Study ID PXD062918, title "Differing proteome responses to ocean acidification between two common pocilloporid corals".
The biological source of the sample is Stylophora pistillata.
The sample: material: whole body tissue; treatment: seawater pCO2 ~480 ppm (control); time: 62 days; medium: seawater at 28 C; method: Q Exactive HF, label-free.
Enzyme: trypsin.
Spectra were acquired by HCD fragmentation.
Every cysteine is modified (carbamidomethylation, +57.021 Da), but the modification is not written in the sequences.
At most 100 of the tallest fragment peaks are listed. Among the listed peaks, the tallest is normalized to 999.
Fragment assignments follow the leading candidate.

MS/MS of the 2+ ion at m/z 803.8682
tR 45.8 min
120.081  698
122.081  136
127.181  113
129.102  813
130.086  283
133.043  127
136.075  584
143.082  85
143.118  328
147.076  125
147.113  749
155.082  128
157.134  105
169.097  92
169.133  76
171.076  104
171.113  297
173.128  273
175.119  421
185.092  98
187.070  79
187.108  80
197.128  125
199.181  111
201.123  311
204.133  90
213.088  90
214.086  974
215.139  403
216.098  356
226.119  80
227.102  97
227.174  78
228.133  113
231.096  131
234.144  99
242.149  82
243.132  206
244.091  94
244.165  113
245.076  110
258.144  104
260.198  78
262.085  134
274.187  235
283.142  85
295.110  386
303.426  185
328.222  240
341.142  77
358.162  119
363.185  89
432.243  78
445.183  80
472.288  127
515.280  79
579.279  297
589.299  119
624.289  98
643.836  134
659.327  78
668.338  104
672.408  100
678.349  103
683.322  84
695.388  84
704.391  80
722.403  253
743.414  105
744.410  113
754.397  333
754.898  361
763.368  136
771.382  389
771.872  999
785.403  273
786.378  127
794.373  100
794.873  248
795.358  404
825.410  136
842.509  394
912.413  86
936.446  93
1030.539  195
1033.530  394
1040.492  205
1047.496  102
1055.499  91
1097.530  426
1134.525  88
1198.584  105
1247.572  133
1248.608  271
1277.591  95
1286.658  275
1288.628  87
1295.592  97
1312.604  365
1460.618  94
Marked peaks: 147.113 -> y1 +K, 432.243 -> y4 +EGV, 579.279 -> y5 +M(+15.99), 678.349 -> y6 +V, 825.410 -> y7 +F, 1040.492 -> y9 +SQ, 1097.530 -> y10 +G, 1198.584 -> y11 +T, 1312.604 -> y12 +N, 295.110 -> b2 +FM(+15.99), 1460.618 -> b13, 129.102 -> y1-H2O, 130.086 -> y1-NH3, 515.280 -> y5-CH4SO, 936.446 -> y8-NH3, 1033.530 -> y10-CH4SO, 1295.592 -> y12-NH3, 795.358 -> prec-NH3 2+, 120.081 -> immonium F
Best match: FM(+15.99)NTGSQFVM(+15.99)EGVK
Conf.: very strong
Calculated mass: 1605.7167 Da
Precursor error: +3.2 ppm
Backbone bonds with an ion: 9 of 13
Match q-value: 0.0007
Protein match: Sec1 family domain-containing protein 1 (SCFD1, A0A2B4SF58)
Organism: Stylophora pistillata
Neutral mass: 1605.722 Da